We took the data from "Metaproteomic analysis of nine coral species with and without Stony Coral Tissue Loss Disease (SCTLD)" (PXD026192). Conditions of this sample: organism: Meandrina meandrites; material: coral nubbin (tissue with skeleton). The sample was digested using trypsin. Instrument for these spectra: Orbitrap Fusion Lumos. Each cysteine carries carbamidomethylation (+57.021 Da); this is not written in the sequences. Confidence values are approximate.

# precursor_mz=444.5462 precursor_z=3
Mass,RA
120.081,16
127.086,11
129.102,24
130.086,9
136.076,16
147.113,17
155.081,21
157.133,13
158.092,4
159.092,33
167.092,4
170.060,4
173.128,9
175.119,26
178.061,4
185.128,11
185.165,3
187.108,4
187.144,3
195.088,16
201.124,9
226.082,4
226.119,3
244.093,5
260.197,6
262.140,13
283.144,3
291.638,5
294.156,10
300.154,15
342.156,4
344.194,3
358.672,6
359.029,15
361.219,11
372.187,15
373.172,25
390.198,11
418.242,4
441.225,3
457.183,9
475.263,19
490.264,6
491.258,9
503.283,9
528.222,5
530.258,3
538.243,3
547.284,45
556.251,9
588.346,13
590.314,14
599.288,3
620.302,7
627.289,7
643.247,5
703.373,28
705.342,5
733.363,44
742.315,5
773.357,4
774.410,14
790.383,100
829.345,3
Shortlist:
1) VGHFDADSLQDK (prob. 0.99)
Modifications: none | Calculated monoisotopic mass: 1330.6153 Da | Precursor mass error: +1.1 ppm | Bond coverage: 9 of 11 | Order taken from the database: V1-H3
Ions assigned:
y3-NH3	373.172
a2	129.102
y1	147.113
immonium F	120.081
y3-H2O	372.187
y5	590.314
y2	262.140
y3	390.198
b3	294.156
internal GHFD	457.183
b5	556.251
y1-NH3	130.086
y4	503.283
b6	627.289
y6	705.342
b7	742.315
internal GHF	342.156
b5-H2O	538.243
b4	441.225
b8	829.345